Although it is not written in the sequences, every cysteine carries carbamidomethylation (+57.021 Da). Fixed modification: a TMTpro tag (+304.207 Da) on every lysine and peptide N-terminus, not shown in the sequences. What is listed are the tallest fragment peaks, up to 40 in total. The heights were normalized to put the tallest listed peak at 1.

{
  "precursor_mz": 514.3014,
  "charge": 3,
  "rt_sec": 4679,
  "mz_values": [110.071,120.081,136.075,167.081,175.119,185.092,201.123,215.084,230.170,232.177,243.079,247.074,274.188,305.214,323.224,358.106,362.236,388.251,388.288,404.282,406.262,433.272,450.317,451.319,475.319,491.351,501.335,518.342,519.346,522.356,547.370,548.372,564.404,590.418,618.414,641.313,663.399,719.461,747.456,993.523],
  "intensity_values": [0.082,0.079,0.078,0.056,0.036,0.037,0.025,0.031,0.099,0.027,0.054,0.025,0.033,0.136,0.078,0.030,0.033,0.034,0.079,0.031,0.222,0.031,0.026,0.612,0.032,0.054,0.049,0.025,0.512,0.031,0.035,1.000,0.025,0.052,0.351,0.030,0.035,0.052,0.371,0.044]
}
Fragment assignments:
451.319  y(1)
548.372  y(2)
663.399  y(3)
406.262  b(1)
519.346  b(2)
618.414  b(3)
747.456  b(4)
993.523  b(6)
501.335  b(2)-H2O
491.351  a(2)
590.418  a(3)
719.461  a(4)
247.074  internal-MD
305.214  tag ion
Possible identities:
#1 TLVEMDPK (0.99)
Elemental formula: C56[13C]14H119N11[15N]4O20S | Calculated mass: 1539.8828 Da | Mass error: -0.3 ppm | Cleavages seen: 7 of 7 | From protein: Kelch domain-containing protein 4 (Klhdc4, Q921I2) | Position in protein: 476-483 | Protein's organism: Mus musculus

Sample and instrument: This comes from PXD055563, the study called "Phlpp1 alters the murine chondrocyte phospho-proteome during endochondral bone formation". Sample species: Mus musculus. Recorded for this sample: material: chondrocytes; extract: total protein (unenriched); fraction: 05. Digest: trypsin. MS/MS acquired on Orbitrap Fusion Lumos.